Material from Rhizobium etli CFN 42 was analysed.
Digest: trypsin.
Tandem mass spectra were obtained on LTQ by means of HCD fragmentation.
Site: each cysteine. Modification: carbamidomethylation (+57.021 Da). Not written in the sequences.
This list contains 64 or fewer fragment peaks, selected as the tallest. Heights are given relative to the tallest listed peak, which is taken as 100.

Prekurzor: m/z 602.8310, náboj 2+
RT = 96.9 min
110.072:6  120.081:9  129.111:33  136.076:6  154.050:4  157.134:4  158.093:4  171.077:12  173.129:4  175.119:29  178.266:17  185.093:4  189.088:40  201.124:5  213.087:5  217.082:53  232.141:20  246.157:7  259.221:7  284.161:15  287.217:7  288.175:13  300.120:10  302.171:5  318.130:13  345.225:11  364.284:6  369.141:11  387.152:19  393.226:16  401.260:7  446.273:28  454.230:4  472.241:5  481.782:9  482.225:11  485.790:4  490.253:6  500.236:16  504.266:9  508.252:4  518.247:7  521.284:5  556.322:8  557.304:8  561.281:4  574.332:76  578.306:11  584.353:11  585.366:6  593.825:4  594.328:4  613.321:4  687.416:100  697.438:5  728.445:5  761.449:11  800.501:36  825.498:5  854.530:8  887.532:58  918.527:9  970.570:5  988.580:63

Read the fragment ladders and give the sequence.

The precursor ion at m/z 602.8310 carries charge 2+, so its neutral mass is 1203.647 Da.

y ions: C-terminus first, starting mass water plus a proton (19.018):
y1 175.119: +156.101 = R
y2 232.141: +57.022 = G
y3 345.225: +113.084 = L/I
y4 446.273: +101.048 = T
y5 574.332: +128.059 = Q
y6 687.416: +113.084 = L/I
y7 800.501: +113.085 = L/I
y8 887.532: +87.031 = S
y9 988.580: +101.048 = T
From: last y ion; to: whole peptide (MH+); difference: 216.07 = possibly D + T, or E + S (order not shown)

The b series is read from the N-terminus and starts from a proton (1.007):
b2 217.082: +216.075 = possibly D + T, or E + S (order not shown)
b3 318.130: +101.048 = T
b5 518.247: +200.117 = possibly L/I + S, or T + V (order not shown)

That gives [gap 216.075]TSLLQTLGR; these steps do not settle the rest. I and L are not distinguished.

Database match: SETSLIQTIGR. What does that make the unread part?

216.075 Da is SE, whose residues add up to 216.075.
Calculated mass 1203.646 Da; observed 1203.647 Da.

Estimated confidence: 99%
Matched peaks: 158.093 = y1-17; 173.129 = internal SL-28; 175.119 = y1; 189.088 = a2; 201.124 = internal SL; 217.082 = b2; 232.141 = y2; 284.161 = internal TSL-18; 300.120 = b3-18; 302.171 = internal TSL; 318.130 = b3; 345.225 = y3; 387.152 = b4-18; 446.273 = y4; 485.790 = y9-18^2; 490.253 = a5; 500.236 = b5-18; 518.247 = b5; 556.322 = y5-18; 557.304 = y5-17; 574.332 = y5; 593.825 = prec-18^2; 594.328 = prec-18^2 13C; 613.321 = b6-18; 687.416 = y6; 800.501 = y7; 887.532 = y8; 970.570 = y9-18; 988.580 = y9